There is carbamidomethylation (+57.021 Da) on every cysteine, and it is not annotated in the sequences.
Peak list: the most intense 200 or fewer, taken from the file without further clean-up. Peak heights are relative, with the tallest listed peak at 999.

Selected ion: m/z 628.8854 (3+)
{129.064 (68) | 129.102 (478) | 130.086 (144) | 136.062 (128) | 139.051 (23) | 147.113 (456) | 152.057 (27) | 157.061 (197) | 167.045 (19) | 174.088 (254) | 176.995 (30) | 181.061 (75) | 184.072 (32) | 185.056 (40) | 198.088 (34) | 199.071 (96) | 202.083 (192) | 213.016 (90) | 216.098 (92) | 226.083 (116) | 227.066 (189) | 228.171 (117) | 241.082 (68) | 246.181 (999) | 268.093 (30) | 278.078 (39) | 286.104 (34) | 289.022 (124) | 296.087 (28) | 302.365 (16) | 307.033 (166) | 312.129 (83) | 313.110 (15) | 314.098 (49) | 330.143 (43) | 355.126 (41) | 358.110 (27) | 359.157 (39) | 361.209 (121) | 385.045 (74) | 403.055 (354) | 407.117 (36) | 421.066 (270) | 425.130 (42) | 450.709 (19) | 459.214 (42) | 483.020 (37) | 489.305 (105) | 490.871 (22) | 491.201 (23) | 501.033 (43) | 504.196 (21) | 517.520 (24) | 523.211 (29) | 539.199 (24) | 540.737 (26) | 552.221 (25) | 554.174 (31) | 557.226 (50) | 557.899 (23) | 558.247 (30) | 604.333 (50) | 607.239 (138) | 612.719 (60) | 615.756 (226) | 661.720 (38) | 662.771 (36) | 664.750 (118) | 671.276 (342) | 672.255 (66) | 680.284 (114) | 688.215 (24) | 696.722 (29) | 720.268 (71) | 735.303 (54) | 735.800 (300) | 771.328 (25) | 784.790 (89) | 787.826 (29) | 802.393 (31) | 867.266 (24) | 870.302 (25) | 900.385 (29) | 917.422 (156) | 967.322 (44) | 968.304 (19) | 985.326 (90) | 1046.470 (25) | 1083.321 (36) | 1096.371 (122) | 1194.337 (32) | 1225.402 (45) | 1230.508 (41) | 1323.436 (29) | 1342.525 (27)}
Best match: NSQEDS(ph)EDS(ph)EDKDVK
P(correct): 99%
Modifications: phosphorylation on S6 and phosphorylation on S9; Intensity explained: 42%; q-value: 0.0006; Protein match: Nuclear ubiquitous casein and cyclin-dependent kinase substrate 1 (NUCKS1, Q9H1E3); Position in protein: 53-67; Taxon: Homo sapiens
Identified fragments: 246.181 y2, 129.102 y1-H2O, 147.113 y1, 174.088 a2, 202.083 b2, 917.422 y8-H3PO4, 130.086 y1-NH3, 607.239 y10-H3PO4(2+), 361.209 y3, 664.750 y11-H3PO4(2+), 228.171 y2-H2O, 489.305 y4, 312.129 b3-H2O, 604.333 y5, 330.143 b3, 459.214 y8-H3PO4(2+), 185.056 b2-NH3, 359.157 int. DKD, 184.072 b2-H2O, 802.393 y7-H3PO4, 900.385 y7, 1046.470 y9-H3PO4, 313.110 b3-NH3

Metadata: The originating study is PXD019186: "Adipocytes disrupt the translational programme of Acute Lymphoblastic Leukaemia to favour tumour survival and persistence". The sample analysed here came from Homo sapiens. Sample details: strain: Nalm-6; material: leukaemia cells isolated from co-culture; health: acute lymphoblastic leukaemia; medium: RPMI 1640 with 10% FBS; extract: phosphopeptides (TiO2 enrichment). Enzyme: trypsin. Measured on Q Exactive.